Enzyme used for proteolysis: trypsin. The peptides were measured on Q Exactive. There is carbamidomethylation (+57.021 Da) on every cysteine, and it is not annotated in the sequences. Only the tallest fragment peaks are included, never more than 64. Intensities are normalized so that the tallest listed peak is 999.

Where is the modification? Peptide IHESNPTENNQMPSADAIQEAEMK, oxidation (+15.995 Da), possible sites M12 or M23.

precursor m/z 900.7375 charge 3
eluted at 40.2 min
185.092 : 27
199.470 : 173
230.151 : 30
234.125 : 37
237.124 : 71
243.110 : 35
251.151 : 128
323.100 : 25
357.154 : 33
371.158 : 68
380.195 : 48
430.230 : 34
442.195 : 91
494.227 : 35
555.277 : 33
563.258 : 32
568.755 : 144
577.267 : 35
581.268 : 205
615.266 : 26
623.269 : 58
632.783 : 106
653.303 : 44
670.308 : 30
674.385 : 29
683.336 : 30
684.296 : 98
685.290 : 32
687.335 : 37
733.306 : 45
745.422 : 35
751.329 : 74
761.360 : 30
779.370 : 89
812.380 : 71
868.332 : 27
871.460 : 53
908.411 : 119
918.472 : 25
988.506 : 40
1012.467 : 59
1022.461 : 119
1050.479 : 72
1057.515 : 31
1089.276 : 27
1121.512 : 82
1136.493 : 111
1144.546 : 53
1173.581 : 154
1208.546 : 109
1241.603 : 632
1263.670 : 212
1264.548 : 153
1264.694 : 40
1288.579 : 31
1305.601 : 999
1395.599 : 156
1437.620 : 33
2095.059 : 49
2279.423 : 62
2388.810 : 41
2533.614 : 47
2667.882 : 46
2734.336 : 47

The observation of y11 at 1208.546, y12 at 1305.601 and b12 at 1395.599 is consistent with M23 and inconsistent with M12. The site is M23, that is, IHESNPTENNQMPSADAIQEAEM(+15.99)K.

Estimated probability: 0.99
Assigned peaks:
  185.092 internal PS
  230.151 y2-CH4SO
  243.110 internal NQ
  251.151 b2
  357.154 internal NNQ
  371.158 internal PSAD
  380.195 b3
  430.230 y4-CH4SO
  442.195 internal NPTE
  494.227 y4
  555.277 internal PSADAI
  563.258 b5-H2O
  568.755 b10²⁺
  581.268 b5
  623.269 y5
  632.783 b11²⁺
  653.303 y12²⁺
  684.296 internal PTENNQ
  687.335 y6-CH4SO
  751.329 y6
  761.360 b7-H2O
  779.370 b7
  908.411 b8
  1022.461 b9
  1050.479 y9
  1057.515 y10-CH4SO
  1121.512 y10
  1136.493 b10
  1144.546 y11-CH4SO
  1208.546 y11
  1241.603 y12-CH4SO
  1264.548 b11
  1288.579 y12-NH3
  1305.601 y12
  1395.599 b12